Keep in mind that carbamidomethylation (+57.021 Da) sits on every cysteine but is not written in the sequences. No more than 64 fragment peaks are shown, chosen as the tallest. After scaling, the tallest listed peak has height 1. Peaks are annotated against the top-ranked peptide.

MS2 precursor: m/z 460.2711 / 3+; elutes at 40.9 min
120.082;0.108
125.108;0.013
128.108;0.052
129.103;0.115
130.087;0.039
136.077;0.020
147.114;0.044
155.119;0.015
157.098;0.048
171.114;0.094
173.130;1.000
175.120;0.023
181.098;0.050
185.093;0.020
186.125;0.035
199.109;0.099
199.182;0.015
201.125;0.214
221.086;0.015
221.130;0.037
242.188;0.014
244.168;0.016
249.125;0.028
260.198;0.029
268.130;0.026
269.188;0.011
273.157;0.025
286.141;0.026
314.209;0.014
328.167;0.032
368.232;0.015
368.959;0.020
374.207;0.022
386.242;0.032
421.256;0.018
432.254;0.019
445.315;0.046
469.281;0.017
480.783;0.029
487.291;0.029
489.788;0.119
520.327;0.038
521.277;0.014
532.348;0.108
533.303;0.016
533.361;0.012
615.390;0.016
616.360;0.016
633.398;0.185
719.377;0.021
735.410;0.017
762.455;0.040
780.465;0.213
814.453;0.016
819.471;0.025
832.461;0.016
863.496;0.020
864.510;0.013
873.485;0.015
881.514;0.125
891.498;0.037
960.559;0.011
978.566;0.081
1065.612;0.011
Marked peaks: 173.130: a2, 201.125: b2, 780.465: y7, 633.398: y6, 881.514: y8, 489.788: y9++, 129.103: y1-H2O, 532.348: y5, 120.082: F immonium, 199.109: internal PT, 171.114: internal PT-CO, 978.566: y9, 181.098: internal PT-H2O, 157.098: internal SP-CO, 445.315: y4, 147.114: y1, 762.455: y7-H2O, 130.087: y1-NH3, 221.130: internal TF-CO, 186.125: internal GK, 386.242: internal SGKL, 480.783: y9-H2O++, 260.198: y2, 249.125: internal TF, 268.130: internal SPT-H2O, 286.141: internal SPT, 273.157: internal SGK, 374.207: internal TSGK, 863.496: y8-H2O, 185.093: internal SP, 432.254: y8-H2O++, 615.390: y6-H2O, 533.303: y10++, 314.209: b3, 242.188: y2-H2O, 960.559: y9-H2O
Best candidate: SLLSPTFTSGKLK
Posterior probability: 0.99
Modifications: none | Molecular formula: C63H107N15O19 | Monoisotopic mass: 1377.7868 Da | Mass error: +3.4 ppm | Order not shown by the fragments: S1-L2, G10-K11

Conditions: Sample source (organism): Homo sapiens. Proteins were proteolysed with trypsin. Ion dissociation was performed by HCD.